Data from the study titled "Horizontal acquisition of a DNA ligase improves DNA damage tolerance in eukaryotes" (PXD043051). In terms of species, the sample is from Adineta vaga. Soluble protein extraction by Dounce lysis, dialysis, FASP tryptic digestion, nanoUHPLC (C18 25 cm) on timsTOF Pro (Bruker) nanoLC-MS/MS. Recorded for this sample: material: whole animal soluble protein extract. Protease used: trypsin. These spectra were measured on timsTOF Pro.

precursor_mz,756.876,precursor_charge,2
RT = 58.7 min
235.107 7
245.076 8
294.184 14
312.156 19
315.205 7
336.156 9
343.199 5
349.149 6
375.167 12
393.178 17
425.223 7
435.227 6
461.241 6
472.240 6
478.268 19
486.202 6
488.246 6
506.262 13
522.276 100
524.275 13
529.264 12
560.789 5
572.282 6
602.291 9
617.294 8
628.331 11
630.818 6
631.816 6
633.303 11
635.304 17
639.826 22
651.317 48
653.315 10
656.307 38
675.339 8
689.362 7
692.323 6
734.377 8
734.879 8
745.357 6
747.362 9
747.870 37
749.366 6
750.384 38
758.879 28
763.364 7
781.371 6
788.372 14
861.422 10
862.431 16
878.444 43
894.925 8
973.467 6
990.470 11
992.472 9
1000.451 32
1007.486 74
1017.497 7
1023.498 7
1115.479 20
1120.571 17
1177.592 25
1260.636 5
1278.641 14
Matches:
#1 YATGIEQVEPMFK 99%
Monoisotopic mass: 1511.7330 Da | Share of listed intensity explained: 65% | Bond coverage: 11 of 12
Assignments: {"235.107": "b2", "294.184": "y2", "336.156": "b3", "343.199": "internal-ATGI", "375.167": "b4-H2O", "393.178": "b4", "425.223": "y3", "478.268": "a5", "488.246": "b5-H2O", "506.262": "b5", "522.276": "y4", "560.789": "y9^2", "617.294": "b6-H2O", "630.818": "y11-H2O^2", "633.303": "y5-H2O", "635.304": "b6", "639.826": "y11^2", "651.317": "y5", "675.339": "y12^2", "745.357": "b7-H2O", "747.870": "prec-H2O^2", "750.384": "y6", "763.364": "b7", "861.422": "y7-NH3", "862.431": "b8", "878.444": "y7", "973.467": "b9-H2O", "990.470": "y8-NH3", "1007.486": "y8", "1120.571": "y9", "1177.592": "y10", "1260.636": "y11-H2O", "1278.641": "y11"}